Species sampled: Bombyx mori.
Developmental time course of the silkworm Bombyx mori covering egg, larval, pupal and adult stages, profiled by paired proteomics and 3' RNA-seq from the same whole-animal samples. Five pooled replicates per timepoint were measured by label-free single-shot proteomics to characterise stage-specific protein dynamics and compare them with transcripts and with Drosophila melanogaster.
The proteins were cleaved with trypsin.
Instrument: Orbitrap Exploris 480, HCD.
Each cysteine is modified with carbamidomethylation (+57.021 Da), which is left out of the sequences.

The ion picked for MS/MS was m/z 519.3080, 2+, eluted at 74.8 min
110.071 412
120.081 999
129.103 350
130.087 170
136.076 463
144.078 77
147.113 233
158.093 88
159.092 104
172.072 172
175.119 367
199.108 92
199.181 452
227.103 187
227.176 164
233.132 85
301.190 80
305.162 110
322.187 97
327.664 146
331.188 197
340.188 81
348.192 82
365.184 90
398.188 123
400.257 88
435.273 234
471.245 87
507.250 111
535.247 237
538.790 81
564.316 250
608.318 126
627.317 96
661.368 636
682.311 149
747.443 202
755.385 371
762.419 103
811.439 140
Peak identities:
mz,ion
147.113,y1 +K
365.184,y3 +M(ox)A
627.317,y5 +YV
811.439,y7 +AL
227.176,b2 +II
129.103,y1-18
130.087,y1-17
301.190,y3-64
400.257,y4-64
747.443,y7-64
199.181,a2
348.192,internal ALY
136.076,imm(Y)
Top candidate: IIALYVM(ox)AK (prob. 0.99)
Calculated mass: 1036.5991 Da
Explained intensity: 31%
Precursor neutral mass: 1036.601 Da
Apparently also in the isolation window: M(ox)LHHFLTPEIFR, charge 3, m/z 519.61; its peaks: y1 175.119, y2 322.187, b3 398.188, y3 435.273, b4 535.247, y4 564.316, y5 661.368, b5 682.311, y6 762.419